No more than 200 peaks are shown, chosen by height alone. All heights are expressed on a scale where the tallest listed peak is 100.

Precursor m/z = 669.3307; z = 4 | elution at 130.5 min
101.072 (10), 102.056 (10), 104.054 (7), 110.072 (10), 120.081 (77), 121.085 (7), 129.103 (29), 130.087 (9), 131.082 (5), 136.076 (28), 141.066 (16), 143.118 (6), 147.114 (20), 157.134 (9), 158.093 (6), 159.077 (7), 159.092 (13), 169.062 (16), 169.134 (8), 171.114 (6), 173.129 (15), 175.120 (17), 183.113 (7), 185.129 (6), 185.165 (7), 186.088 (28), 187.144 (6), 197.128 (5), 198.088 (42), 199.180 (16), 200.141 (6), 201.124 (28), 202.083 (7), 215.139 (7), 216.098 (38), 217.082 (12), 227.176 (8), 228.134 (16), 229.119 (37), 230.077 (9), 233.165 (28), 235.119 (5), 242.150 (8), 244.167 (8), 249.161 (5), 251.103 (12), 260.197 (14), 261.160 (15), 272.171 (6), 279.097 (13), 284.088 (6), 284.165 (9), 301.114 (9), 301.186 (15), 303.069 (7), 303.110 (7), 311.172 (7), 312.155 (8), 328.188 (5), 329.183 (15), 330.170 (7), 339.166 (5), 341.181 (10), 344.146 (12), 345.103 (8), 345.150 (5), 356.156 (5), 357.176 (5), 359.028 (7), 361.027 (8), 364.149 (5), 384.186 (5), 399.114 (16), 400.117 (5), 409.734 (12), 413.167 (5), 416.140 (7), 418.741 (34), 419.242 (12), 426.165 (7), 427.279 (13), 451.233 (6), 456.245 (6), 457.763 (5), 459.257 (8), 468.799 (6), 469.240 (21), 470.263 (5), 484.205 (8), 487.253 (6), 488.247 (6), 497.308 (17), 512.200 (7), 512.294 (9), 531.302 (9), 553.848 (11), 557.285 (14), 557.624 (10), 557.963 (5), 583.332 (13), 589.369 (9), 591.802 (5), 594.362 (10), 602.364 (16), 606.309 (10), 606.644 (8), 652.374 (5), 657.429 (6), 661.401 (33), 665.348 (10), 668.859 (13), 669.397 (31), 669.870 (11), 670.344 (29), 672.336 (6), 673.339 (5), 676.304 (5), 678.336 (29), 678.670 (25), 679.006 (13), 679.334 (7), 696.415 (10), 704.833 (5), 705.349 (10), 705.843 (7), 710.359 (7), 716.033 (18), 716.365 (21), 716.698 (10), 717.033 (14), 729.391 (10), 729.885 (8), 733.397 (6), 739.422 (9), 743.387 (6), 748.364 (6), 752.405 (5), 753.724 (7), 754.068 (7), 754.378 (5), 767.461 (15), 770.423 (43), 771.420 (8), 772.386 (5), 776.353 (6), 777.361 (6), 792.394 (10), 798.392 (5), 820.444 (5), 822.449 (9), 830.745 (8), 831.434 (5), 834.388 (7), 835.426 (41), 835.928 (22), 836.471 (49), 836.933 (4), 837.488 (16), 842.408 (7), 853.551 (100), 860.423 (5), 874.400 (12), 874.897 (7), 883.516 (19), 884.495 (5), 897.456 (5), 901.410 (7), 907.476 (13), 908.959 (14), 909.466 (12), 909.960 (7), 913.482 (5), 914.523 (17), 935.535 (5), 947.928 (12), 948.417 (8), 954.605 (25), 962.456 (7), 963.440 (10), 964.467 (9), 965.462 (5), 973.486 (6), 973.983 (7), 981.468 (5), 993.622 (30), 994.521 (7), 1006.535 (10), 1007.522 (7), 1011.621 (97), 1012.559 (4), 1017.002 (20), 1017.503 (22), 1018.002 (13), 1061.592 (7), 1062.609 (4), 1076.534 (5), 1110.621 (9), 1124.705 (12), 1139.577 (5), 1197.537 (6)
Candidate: ANDDLLSEFPDKFGSCVPHTTRPK [99%]
Mass error: +3.0 ppm | Share of listed intensity explained: 33% | Backbone bonds with an ion: 17 of 23 | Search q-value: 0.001 | From protein: Disks large homolog 4 (DLG4, P78352) | Protein positions: 547-570 | Residues the ladder does not order: A1-N2, P10-D11, G14-C16, T20-R22
Labelled peaks: 102.056 [imm. E] | 110.072 [imm. H] | 120.081 [imm. F] | 121.085 [imm. F 13C] | 129.103 [y1-H2O] | 130.087 [y1-NH3] | 147.114 [y1] | 158.093 [a2] | 169.062 [b2-NH3] | 186.088 [b2] | 244.167 [y2] | 284.088 [b3-NH3] | 301.114 [b3] | 341.181 [internal PDK] | 344.146 [internal DDL] | 345.103 [internal NDD] | 345.150 [internal DDL 13C] | 364.149 [internal SEF] | 399.114 [b4-NH3] | 400.117 [b4-NH3 13C] | 409.734 [y7-H2O²⁺] | 416.140 [b4] | 418.741 [y7²⁺] | 419.242 [y7²⁺ 13C] | 512.200 [b5-NH3] | 557.285 [y15³⁺] | 557.624 [y15³⁺ 13C] | 557.963 [y15³⁺ 13C2] | 591.802 [y11²⁺] | 602.364 [y5] | 606.309 [y16³⁺] | 606.644 [y16³⁺ 13C] | 665.348 [y12²⁺] | 678.336 [y18³⁺] | 678.670 [y18³⁺ 13C] | 679.006 [y18³⁺ 13C2] | 716.033 [y19³⁺] | 716.365 [y19³⁺ 13C] | 716.698 [y19³⁺ 13C2] | 717.033 [y19³⁺ 13C3] | 729.391 [y13²⁺] | 739.422 [y6] | 753.724 [y20³⁺] | 835.426 [y15²⁺] | 835.928 [y15²⁺ 13C] | 836.471 [y7] | 908.959 [y16²⁺] | 909.466 [y16²⁺ 13C] | 909.960 [y16²⁺ 13C2] | 935.535 [y8] | 964.467 [y17-H2O²⁺] | 973.486 [y17²⁺] | 973.983 [y17²⁺ 13C] | 1017.002 [y18²⁺] | 1017.503 [y18²⁺ 13C] | 1018.002 [y18²⁺ 13C2]

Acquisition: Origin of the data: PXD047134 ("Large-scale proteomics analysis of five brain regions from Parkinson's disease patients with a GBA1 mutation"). The origin of the sample is Homo sapiens. Conditions of this sample: material: brain tissue; clinical group: idiopathic Parkinson's disease. The enzyme used for digestion was trypsin. Spectra from Q Exactive HF, fragmentation method HCD.